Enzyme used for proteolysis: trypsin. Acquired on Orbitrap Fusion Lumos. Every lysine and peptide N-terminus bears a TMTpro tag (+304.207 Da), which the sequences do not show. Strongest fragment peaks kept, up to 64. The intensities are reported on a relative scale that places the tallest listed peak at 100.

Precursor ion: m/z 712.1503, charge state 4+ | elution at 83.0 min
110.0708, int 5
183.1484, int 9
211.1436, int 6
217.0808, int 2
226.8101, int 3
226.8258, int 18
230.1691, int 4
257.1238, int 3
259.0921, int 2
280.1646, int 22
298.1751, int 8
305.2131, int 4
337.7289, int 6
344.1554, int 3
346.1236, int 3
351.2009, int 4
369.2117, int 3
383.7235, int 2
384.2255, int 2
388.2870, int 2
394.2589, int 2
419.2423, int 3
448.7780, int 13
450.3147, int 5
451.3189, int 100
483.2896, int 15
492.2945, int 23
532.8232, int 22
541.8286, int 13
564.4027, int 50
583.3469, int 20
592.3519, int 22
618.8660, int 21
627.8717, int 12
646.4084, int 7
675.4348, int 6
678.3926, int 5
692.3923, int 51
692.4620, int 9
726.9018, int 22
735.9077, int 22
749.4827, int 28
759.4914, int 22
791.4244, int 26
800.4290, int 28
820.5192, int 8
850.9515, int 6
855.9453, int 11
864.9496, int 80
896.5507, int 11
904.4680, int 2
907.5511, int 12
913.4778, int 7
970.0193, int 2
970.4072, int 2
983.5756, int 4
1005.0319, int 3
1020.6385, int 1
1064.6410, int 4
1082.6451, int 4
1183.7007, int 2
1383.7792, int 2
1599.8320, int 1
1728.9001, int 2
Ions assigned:
- 451.3189: y1 +K
- 564.4027: y2 +I
- 692.4620: y3 +Q
- 749.4827: y4 +G
- 820.5192: y5 +A
- 907.5511: y6 +S
- 1020.6385: y7 +L
- 646.4084: b3 +LDL
- 759.4914: b4 +L
- 896.5507: b5 +H
- 448.7780: b5²⁺
- 983.5756: b6 +S
- 492.2945: b6²⁺
- 1082.6451: b7 +V
- 541.8286: b7²⁺
- 1183.7007: b8 +T
- 592.3519: b8²⁺
- 627.8717: b9²⁺ +A
- 1383.7792: b10 +E
- 692.3923: b10²⁺
- 735.9077: b11²⁺ +S
- 800.4290: b12²⁺ +E
- 1728.9001: b13 +E
- 864.9496: b13²⁺
- 913.4778: b14²⁺ +P
- 970.0193: b15²⁺ +L
- 675.4348: y3-NH3
- 483.2896: b6-H2O²⁺
- 1064.6410: b7-H2O
- 532.8232: b7-H2O²⁺
- 583.3469: b8-H2O²⁺
- 618.8660: b9-H2O²⁺
- 726.9018: b11-H2O²⁺
- 791.4244: b12-H2O²⁺
- 855.9453: b13-H2O²⁺
- 904.4680: b14-H2O²⁺
- 183.1484: int. PL-CO
- 211.1436: int. PL
- 217.0808: int. ES
- 257.1238: int. AGQ
- 259.0921: int. EE
- 280.1646: int. PLS-H2O
- 298.1751: int. PLS
- 344.1554: int. SAGQ
- 346.1236: int. ESE
- 369.2117: int. PLSA
- 110.0708: immonium H
- 305.2131: intact tag
Best hit: LDLLHSVTAESEEPLSAGQIK
Match probability: 0.99
Chemical formula: C113[13C]14H211N27[15N]4O41; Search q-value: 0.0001; Measured neutral mass: 2844.572 Da; Order not fixed by the main ion series: L1-L3